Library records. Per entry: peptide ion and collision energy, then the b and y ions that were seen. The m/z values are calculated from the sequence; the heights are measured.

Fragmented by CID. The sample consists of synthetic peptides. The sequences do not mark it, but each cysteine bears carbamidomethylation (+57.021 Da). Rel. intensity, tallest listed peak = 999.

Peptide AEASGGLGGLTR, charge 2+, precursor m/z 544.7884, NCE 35
175.119: 45 = y1
201.087: 318 = b2
272.124: 170 = b3
276.167: 170 = y2
308.692: 11 = y6++
359.156: 170 = b4
365.714: 23 = y8++
389.251: 79 = y3
409.230: 23 = y9++
416.178: 91 = b5
444.749: 818 = y10++
446.272: 261 = y4
473.199: 91 = b6
503.294: 999 = y5
509.270: 68 = y11++
586.283: 318 = b7
616.378: 216 = y6
643.305: 79 = b8
673.399: 340 = y7
700.326: 34 = b9
730.421: 693 = y8
813.410: 79 = b10
817.453: 556 = y9
888.490: 636 = y10
914.458: 79 = b11

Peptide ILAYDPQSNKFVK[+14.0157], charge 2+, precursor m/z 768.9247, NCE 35
227.175: 40 = b2
260.197: 10 = y2
298.213: 80 = b3
407.265: 20 = y3
432.751: 30 = y7++
461.276: 20 = b4
481.277: 480 = y8++
535.360: 20 = y4
538.790: 80 = y9++
576.303: 220 = b5
620.322: 120 = y10++
649.403: 20 = y5
655.841: 589 = y11++
712.383: 160 = y12++
736.435: 70 = y6
801.414: 20 = b7
864.494: 20 = y7
888.446: 10 = b8
961.547: 999 = y8
1076.573: 250 = y9
1239.637: 80 = y10
1277.652: 20 = b11
1310.674: 90 = y11
1376.721: 40 = b12

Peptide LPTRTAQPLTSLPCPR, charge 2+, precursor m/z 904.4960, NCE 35
272.172: 54 = y2
432.202: 36 = y3
433.248: 18 = b8++
468.293: 89 = b4
472.255: 36 = y8++
529.255: 268 = y4
569.341: 54 = b5
583.830: 36 = b11++
584.811: 36 = y10++
620.329: 18 = y11++
640.378: 161 = b6
642.339: 161 = y5
670.853: 36 = y12++
688.898: 36 = b13++
729.371: 196 = y6
748.904: 196 = y13++
768.436: 375 = b7
768.914: 36 = b14++
799.428: 107 = y14++
817.440: 54 = b15++
830.419: 303 = y7
847.954: 178 = y15++
865.489: 125 = b8
943.503: 54 = y8
978.573: 71 = b9
1040.556: 999 = y9
1079.621: 89 = b10
1166.653: 161 = b11
1168.614: 196 = y10
1239.651: 339 = y11
1279.737: 518 = b12
1340.699: 410 = y12
1536.820: 125 = b14
1633.873: 54 = b15